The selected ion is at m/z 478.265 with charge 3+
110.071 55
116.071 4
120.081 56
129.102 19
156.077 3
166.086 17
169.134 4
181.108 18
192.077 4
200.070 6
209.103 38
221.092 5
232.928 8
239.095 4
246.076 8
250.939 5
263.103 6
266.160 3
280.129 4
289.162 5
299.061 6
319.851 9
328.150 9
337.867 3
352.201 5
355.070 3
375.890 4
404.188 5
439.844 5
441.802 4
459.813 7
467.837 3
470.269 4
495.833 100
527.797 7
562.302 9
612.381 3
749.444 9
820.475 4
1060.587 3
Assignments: 166.086 [y1] | 280.129 [y2] | 209.103 [b2] | 527.797 [b9++] | 263.103 [y2-NH3] | 328.150 [b3-H2O] | 470.269 [b8-H2O++] | 181.108 [a2] | 266.160 [int. HK] | 110.071 [immonium H] | 120.081 [immonium F]
Call: HAHKLRVDPVNF
Conf.: highly likely
Other candidates: none
Modified residues: none
Formula: C65H101N21O16
Cleavages seen: 4 of 11
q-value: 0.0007
Neutral mass: 1431.773 Da
Stretches of unproven order: H1-A2, H3-P9

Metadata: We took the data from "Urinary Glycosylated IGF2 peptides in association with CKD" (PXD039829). The sample was prepared from Homo sapiens. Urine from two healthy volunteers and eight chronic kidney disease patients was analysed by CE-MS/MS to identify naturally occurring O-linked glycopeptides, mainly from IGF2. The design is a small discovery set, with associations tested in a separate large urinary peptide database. Prep note: protease digestion skipped.